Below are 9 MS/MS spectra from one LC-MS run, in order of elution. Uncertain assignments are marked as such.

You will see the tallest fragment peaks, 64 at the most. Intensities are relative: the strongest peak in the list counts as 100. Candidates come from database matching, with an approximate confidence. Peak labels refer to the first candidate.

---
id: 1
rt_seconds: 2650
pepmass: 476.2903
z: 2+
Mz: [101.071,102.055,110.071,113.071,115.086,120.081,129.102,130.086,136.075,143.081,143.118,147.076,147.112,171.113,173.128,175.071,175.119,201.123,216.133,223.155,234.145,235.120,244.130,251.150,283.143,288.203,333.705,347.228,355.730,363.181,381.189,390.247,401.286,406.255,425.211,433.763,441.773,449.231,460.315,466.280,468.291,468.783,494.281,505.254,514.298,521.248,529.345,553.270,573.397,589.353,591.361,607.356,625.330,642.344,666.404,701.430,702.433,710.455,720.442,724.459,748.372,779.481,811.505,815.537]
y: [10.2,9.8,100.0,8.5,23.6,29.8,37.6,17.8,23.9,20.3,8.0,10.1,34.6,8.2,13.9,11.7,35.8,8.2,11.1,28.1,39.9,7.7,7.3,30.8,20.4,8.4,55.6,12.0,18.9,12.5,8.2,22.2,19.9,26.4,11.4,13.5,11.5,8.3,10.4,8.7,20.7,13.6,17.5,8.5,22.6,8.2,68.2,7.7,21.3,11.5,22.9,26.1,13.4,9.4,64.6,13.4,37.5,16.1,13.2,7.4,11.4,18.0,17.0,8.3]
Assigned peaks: no ion series assigned
Top candidate: unknown

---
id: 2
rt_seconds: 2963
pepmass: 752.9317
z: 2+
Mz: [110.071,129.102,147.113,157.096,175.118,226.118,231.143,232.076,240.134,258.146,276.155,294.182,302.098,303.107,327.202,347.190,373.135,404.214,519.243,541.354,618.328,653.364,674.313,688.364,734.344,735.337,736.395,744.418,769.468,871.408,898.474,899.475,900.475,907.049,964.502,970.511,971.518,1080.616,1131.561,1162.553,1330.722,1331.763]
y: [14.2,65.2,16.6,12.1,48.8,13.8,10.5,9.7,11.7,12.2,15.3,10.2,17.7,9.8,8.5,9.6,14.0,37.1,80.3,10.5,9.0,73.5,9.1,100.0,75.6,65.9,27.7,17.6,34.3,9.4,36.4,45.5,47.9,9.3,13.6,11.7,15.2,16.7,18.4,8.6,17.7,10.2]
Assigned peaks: 175.118 y(1); 541.354 y(4); 769.468 y(6); 1080.616 y(9); 653.364 y(12)^2+; 736.395 b(8); 964.502 b(10); 1330.722 b(13); 744.418 parent-NH3^2+; 226.118 int PGA
Top candidate: AKPGAPVDVEPLRR
Confidence: likely

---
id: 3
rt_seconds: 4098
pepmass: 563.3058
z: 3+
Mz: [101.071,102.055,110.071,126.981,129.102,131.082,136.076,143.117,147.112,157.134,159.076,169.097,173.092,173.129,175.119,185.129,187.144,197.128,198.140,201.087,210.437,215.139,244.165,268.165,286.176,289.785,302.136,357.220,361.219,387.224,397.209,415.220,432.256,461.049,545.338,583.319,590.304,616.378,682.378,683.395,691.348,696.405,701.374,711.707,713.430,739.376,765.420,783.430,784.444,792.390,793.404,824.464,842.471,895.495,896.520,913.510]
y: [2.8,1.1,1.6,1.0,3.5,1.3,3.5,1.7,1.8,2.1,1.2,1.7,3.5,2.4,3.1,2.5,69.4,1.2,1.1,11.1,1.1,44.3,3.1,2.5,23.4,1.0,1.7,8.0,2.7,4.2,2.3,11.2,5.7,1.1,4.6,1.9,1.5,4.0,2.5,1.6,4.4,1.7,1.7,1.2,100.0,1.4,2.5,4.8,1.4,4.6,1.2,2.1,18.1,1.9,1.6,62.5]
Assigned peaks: 147.112 y(1); 244.165 y(2); 590.304 y(5); 691.348 y(6); 792.390 y(7); 357.220 b(3); 583.319 b(5); 682.378 b(6); 783.430 b(7); 896.520 b(8); 129.102 y(1)-H2O; 765.420 b(7)-H2O; 173.129 a(2); 101.071 imm. Q; 102.055 imm. E
Top candidate: SLRPEVTLTTSQMPK
Confidence: very likely
Chemical formula: C72H126N20O24S
Monoisotopic mass: 1686.8975 Da

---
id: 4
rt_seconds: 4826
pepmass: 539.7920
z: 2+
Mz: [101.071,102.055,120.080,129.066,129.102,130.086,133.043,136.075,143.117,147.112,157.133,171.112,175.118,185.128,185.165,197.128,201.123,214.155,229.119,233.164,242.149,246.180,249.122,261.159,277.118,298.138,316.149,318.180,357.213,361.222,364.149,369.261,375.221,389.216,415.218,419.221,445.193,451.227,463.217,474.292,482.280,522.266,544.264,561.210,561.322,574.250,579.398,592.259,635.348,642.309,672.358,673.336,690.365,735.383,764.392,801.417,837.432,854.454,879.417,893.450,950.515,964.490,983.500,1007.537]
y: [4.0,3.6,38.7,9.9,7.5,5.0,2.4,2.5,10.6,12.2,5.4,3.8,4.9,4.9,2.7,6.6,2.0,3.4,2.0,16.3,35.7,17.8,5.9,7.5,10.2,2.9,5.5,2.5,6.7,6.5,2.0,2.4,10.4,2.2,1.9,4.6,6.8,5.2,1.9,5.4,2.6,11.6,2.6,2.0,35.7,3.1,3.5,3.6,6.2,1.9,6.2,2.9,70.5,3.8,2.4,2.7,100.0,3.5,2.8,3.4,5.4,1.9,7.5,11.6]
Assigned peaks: 147.112 y(1); 246.180 y(2); 375.221 y(3); 474.292 y(4); 561.322 y(5); 690.365 y(6); 837.432 y(7); 419.221 y(7)^2+; 950.515 y(8); 1007.537 y(9); 129.066 b(2); 242.149 b(3); 389.216 b(4); 129.102 y(1)-H2O; 130.086 y(1)-NH3; 357.213 y(3)-H2O; 672.358 y(6)-H2O; 673.336 y(6)-NH3; 101.071 a(2); 214.155 a(3); 361.222 a(4); 143.117 int GL-CO; 171.112 int GL; 201.123 int VE-CO; 229.119 int VE; 233.164 int LF-CO; 249.122 int FE-CO; 261.159 int LF; 277.118 int FE; 298.138 int ESV-H2O; 316.149 int ESV; 318.180 int GLF; 364.149 int FES; 415.218 int SVEV; 445.193 int ESVE; 463.217 int FESV; 102.055 imm. E; 120.080 imm. F
Top candidate: AGLFESVEVK
Confidence: near certain
Chemical formula: C49H79N11O16
Monoisotopic mass: 1077.5706 Da

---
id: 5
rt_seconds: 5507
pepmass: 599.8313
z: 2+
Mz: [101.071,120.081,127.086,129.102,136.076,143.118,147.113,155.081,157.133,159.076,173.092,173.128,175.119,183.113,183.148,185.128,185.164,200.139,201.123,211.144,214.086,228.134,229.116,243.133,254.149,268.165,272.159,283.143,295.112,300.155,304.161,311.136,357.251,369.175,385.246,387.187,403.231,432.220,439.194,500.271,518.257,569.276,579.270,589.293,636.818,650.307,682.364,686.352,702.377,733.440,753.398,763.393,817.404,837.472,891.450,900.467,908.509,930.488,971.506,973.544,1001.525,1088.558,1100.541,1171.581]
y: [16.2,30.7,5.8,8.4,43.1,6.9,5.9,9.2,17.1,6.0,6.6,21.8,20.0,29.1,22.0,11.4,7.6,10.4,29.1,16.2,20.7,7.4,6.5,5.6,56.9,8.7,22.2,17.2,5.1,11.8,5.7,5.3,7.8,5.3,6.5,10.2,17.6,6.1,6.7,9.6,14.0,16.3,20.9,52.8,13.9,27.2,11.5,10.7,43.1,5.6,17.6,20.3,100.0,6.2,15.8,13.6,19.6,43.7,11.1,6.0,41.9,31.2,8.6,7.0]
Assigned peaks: 175.119 y(1); 304.161 y(2); 403.231 y(3); 518.257 y(4); 589.293 y(5); 101.071 imm. Q
Top candidate: (pyro)-QLRTKADVER
Confidence: likely

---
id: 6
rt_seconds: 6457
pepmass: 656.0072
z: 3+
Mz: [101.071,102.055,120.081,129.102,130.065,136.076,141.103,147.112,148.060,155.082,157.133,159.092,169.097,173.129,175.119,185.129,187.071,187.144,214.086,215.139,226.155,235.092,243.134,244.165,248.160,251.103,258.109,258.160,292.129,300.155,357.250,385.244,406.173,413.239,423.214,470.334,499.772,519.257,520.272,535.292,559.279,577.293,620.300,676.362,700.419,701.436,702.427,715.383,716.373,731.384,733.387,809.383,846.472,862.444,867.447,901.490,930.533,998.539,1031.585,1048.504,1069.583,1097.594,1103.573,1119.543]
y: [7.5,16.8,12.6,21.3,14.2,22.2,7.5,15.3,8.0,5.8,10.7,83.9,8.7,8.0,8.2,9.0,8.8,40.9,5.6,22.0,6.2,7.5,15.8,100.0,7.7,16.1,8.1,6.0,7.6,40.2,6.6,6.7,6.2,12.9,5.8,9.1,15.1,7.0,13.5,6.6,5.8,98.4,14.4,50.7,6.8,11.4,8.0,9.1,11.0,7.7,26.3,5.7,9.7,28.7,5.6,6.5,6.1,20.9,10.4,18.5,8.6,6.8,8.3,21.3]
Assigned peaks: no ion series assigned
Top candidate: no peptide assigned
Seems to contain ions of: TIYQNLIAGEWVGSNATK, 3+, precursor 655.67. Ions: 147.112 y(1); 215.139 b(2); 248.160 y(2); 520.272 y(5); 577.293 y(6); 620.300 b(5); 676.362 y(7); 733.387 b(6); 846.472 b(7); 862.444 y(8); 1048.504 y(10); 1103.573 b(10); 1119.543 y(11)

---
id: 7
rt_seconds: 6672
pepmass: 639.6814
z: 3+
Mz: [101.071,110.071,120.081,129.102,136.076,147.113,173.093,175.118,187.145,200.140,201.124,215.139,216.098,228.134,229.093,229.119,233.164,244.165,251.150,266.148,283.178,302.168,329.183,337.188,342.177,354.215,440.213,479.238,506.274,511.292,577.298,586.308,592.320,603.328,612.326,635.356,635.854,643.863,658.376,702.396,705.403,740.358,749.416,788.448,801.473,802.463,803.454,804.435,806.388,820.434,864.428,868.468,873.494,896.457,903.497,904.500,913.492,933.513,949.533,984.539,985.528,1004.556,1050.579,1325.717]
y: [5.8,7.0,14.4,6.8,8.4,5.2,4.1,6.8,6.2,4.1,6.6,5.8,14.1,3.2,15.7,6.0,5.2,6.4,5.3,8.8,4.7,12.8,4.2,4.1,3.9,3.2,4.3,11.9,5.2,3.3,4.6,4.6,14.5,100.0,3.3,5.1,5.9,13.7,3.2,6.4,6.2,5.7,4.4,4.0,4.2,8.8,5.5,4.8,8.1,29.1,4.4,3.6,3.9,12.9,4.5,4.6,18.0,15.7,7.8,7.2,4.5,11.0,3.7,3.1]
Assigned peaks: no ion series assigned
Top candidate: unknown

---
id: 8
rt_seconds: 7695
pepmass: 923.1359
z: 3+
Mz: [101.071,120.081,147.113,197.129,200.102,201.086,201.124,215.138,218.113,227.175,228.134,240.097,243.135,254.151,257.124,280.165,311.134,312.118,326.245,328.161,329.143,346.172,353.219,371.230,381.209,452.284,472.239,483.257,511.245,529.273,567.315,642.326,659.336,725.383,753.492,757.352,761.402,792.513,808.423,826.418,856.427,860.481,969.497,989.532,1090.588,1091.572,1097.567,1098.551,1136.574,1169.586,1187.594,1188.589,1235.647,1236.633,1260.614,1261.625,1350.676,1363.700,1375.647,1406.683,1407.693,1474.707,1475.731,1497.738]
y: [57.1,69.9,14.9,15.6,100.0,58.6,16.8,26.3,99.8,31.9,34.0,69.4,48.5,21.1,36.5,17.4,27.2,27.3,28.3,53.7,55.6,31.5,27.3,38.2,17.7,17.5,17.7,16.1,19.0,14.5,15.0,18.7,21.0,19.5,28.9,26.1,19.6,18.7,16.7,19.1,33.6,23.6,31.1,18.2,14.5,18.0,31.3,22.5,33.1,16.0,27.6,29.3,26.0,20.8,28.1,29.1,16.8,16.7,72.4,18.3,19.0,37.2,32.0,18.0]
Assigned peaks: 218.113 y(2); 346.172 y(3); 243.135 b(2); 472.239 b(5); 725.383 b(8); 1187.594 b(12); 200.102 y(2)-H2O; 201.086 y(2)-NH3; 328.161 y(3)-H2O; 329.143 y(3)-NH3; 1091.572 y(9)-NH3; 511.245 b(6)-H2O; 808.423 b(9)-H2O; 1169.586 b(12)-H2O; 215.138 a(2); 254.151 int GPV; 659.336 int PVTVFD; 101.071 imm. Q; 120.081 imm. F; 1188.589 b(12) M+1
Top candidate: IETGAGPVTVFDPMFPLHWQVVQQA
Confidence: very likely
Chemical formula: C129H191N31O35S
Monoisotopic mass: 2766.3840 Da
Likely co-fragmented peptide: VGLTVDYQIVDNFYAK, 2+, precursor 922.97. Ions: 147.113 y(1); 371.230 b(4); 642.326 y(5); 757.352 y(6); 969.497 y(8); 989.532 b(9); 1097.567 y(9); 1375.647 y(11)

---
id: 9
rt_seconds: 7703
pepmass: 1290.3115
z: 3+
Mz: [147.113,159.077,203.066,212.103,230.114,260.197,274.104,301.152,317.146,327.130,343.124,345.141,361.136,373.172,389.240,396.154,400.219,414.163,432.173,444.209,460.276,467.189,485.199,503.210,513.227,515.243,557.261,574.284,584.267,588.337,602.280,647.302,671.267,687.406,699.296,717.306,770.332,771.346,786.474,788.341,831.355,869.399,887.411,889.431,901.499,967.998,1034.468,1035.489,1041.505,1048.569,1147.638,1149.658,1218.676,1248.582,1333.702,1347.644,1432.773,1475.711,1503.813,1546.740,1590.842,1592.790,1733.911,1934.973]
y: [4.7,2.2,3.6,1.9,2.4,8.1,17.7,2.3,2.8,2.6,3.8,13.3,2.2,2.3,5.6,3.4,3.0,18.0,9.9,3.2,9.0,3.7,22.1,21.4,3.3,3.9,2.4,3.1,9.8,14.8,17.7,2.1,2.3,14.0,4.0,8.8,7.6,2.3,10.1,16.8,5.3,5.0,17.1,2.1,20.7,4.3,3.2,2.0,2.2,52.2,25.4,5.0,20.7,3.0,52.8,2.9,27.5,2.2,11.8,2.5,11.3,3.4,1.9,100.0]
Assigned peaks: no ion series assigned
Top candidate: unidentified

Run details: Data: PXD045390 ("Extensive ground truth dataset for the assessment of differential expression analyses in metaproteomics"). The digestion used trypsin. Spectra from Orbitrap Exploris 480, fragmentation method HCD.